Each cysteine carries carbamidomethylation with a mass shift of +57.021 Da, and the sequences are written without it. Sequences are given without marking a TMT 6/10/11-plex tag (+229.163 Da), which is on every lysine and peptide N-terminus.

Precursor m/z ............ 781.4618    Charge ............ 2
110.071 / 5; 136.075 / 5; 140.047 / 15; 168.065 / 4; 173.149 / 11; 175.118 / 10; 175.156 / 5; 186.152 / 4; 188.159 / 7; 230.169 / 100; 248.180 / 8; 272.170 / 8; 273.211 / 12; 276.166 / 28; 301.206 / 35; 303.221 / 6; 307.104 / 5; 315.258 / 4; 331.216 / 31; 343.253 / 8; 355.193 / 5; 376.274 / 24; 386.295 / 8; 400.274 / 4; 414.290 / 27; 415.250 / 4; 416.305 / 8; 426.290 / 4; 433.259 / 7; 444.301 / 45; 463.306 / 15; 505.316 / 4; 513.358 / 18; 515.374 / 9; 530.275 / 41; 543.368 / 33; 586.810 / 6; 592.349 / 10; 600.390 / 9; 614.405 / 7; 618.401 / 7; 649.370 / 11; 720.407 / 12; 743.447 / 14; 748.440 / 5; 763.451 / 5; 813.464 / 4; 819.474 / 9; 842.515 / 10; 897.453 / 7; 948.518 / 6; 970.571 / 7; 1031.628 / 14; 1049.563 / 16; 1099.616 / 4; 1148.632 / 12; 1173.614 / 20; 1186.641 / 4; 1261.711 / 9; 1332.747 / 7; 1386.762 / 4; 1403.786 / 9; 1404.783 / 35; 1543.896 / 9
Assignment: AIVTEVQESK
How sure: 99%
Modifications: only the fixed ones
Molecular formula: C63[13C]8H122N14[15N]2O22
Theoretical neutral mass: 1560.9129 Da
Error: -2.4 ppm
Explained intensity: 43%
Bonds covered: 9 of 9
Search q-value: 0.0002
Order not shown by the fragments: none
Interpreted peaks:
230.169,tag ion
301.206,b1
414.290,b2
376.274,y1
513.358,b3
1049.563,y7
463.306,y2
743.447,b5
273.211,a1
1148.632,y8
720.407,y4
592.349,y3
842.515,b6
1261.711,y9
819.474,y5
386.295,a2
614.405,b4
970.571,b7
948.518,y6
1099.616,b8
1186.641,b9

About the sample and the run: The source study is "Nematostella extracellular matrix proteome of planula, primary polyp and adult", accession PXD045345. The sample is from Nematostella vectensis. Recorded for this sample: material: decellularized mesoglea (extracellular matrix). The protein sample was treated with trypsin for digestion. The peptides were measured on Q Exactive.